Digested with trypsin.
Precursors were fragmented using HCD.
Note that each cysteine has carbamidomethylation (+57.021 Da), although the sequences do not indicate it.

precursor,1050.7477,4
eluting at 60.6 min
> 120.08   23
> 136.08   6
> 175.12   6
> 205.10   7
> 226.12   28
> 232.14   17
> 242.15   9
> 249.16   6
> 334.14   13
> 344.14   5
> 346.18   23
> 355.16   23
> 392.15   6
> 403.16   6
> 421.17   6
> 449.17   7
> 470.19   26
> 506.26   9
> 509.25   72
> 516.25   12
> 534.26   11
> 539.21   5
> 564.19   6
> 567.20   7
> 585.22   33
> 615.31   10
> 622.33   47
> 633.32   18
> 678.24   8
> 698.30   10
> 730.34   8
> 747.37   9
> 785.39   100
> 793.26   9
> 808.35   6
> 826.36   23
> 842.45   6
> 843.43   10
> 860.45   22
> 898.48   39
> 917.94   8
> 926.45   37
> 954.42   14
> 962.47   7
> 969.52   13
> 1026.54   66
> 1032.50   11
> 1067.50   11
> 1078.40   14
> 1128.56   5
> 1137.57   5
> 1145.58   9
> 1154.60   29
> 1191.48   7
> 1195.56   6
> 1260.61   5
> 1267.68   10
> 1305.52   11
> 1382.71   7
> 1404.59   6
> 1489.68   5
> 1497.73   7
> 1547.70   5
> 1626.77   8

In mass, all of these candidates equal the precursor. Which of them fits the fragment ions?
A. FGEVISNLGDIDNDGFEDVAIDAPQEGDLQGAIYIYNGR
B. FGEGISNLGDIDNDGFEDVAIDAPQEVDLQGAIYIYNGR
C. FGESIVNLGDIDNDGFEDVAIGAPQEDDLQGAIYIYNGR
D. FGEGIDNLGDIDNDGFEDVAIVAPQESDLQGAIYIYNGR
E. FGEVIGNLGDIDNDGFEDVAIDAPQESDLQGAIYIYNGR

FGESIVNLGDIDNDGFEDVAIGAPQEDDLQGAIYIYNGR, candidate C.

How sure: 99%
Annotated peaks: 175.12: y1, 232.14: y2, 346.18: y3, 509.25: y4, 622.33: y5, 785.39: y6, 898.48: y7, 969.52: y8, 1026.54: y9, 1154.60: y10, 1267.68: y11, 1382.71: y12, 1497.73: y13, 1626.77: y14, 926.45: y16^2, 205.10: b2, 334.14: b3, 421.17: b4, 534.26: b5, 633.32: b6, 747.37: b7, 860.45: b8, 1032.50: b10, 1145.58: b11, 1260.61: b12, 1489.68: b14, 1137.57: y10-17, 917.94: y16-17^2, 403.16: b4-18, 516.25: b5-18, 615.31: b6-18, 730.34: b7-17, 842.45: b8-18, 843.43: b8-17, 1128.56: b11-17, 506.26: a5, 226.12: internal PQ, 242.15: internal LQ, 344.14: internal DID, 355.16: internal PQE, 392.15: internal FED, 449.17: internal DGFE, 470.19: internal PQED, 585.22: internal PQEDD, 698.30: internal PQEDDL, 120.08: F immonium, 136.08: Y immonium